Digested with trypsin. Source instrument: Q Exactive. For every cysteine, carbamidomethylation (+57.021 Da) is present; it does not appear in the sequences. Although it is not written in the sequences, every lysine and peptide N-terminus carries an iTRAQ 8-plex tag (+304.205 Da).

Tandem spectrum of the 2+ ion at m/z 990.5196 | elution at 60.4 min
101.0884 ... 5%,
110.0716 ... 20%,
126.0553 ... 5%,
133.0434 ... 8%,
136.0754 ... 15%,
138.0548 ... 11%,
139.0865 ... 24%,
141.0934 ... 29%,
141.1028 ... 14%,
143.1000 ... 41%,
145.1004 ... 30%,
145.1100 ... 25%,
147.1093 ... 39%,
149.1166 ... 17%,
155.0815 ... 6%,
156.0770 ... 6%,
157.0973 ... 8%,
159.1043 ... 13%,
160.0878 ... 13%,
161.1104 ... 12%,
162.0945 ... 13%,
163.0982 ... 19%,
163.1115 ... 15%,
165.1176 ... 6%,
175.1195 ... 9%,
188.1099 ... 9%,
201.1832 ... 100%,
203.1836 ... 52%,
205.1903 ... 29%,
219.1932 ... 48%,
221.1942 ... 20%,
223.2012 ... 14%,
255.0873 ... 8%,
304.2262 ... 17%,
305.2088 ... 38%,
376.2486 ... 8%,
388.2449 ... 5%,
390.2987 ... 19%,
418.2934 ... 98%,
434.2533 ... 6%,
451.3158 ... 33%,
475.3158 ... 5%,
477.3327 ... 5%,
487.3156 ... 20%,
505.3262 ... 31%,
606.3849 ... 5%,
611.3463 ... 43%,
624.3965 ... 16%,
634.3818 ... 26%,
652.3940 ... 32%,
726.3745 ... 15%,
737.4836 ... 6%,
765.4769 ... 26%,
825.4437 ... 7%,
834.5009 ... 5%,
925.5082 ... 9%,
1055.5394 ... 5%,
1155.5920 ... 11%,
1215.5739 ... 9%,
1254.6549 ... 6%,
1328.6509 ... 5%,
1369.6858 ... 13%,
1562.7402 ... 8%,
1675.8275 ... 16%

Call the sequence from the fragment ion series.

The precursor at m/z 990.5196, charge 2+, has a neutral mass of 1979.025 Da.

y ions read from the C-terminal end; the starting point is water plus a proton (19.018):
y1 451.3158: +432.2980 = K(+304.21)
y2 611.3463: +160.0305 = C(+57.02)
y3 726.3745: +115.0282 = D
y4 825.4437: +99.0692 = V
y6 1055.5394: +230.0957 = a gap (could be E + T, or M + V, in either order)
y7 1215.5739: +160.0345 = C(+57.02)
y8 1328.6509: +113.0770 = L/I
y10 1562.7402: +234.0893 = a gap (could be A + Y, or F + S, in either order)
MH+ - last y ion: 417.29 = L/I with the terminal +304.21

b ions: N-terminus first, starting mass one proton (1.007):
b1 418.2934: +417.2861 = L/I with the terminal +304.21
b2 505.3262: +87.0328 = S
b3 652.3940: +147.0678 = F
b4 765.4769: +113.0829 = L/I
b5 925.5082: +160.0313 = C(+57.02)
b7 1155.5920: +230.0838 = a gap (could be E + T, in either order)
b8 1254.6549: +99.0629 = V
b9 1369.6858: +115.0309 = D
Final b -> MH+ less water: 592.34 = a gap (could be C(+57.02) + K(+304.21), in either order)

These singly charged ions give only part of the sequence: LSFLC<gap 230.0838>VDCK. Each L may be isoleucine.

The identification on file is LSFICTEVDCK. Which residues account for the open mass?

TE weighs 230.090, for the gap of 230.0838.
Calculated mass 1979.032 Da; observed 1979.025 Da.

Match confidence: 0.99
Peaks accounted for: {"imm(C(cam))": 133.04, "whole tag": 305.21, "a1": 390.30, "b1": 418.29, "y1": 451.32, "a2": 477.33, "b2-H2O": 487.32, "b2": 505.33, "y2": 611.35, "a3": 624.40, "b3-H2O": 634.38, "b3": 652.39, "y3": 726.37, "a4": 737.48, "b4": 765.48, "y4": 825.44, "b5": 925.51, "y6": 1055.54, "b7": 1155.59, "y7": 1215.57, "b8": 1254.65, "y8": 1328.65, "b9": 1369.69, "y10": 1562.74}